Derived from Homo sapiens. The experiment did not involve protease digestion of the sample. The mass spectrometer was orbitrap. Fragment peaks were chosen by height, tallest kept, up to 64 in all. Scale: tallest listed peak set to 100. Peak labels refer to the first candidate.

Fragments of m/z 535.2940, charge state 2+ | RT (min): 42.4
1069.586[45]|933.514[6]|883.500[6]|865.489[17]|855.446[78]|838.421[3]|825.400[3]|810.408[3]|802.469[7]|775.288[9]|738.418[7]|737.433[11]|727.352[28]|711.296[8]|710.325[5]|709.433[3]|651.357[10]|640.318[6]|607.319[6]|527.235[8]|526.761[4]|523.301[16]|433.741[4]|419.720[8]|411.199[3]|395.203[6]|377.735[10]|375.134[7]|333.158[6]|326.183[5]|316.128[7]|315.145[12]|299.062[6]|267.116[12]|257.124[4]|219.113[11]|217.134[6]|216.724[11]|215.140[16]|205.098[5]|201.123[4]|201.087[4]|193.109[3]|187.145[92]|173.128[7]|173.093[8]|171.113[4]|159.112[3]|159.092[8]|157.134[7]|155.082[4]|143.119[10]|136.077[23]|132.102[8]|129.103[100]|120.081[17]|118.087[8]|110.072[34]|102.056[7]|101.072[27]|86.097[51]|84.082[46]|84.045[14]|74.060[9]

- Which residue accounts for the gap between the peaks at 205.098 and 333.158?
  Taking the difference yields 128.060, in agreement with glutamine (Q), residue mass 128.059.

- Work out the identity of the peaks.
  205.10  y1
333.16  y2
527.24  y4
640.32  y5
727.35  y6
855.45  y7
215.14  b2
737.43  b7
865.49  b8
315.15  y2-H2O
316.13  y2-NH3
710.33  y6-NH3
838.42  y7-NH3
419.72  y7-NH3++
74.06  a1
187.15  a2
709.43  a7
1069.59  prec
143.12  IG-CO internal
171.11  IG internal
173.13  SI-CO internal
201.12  SI internal
395.20  SIGH internal
84.05  imm. Q-NH3
84.08  imm. K-NH3
86.10  imm. L/I
101.07  imm. Q
110.07  imm. H
159.09  imm. W

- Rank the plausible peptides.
  1. TIKSIGHQW (confidence 0.99)

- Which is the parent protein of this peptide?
  Cytochrome c oxidase subunit 2 (MT-CO2, P00403), residues 96 to 104.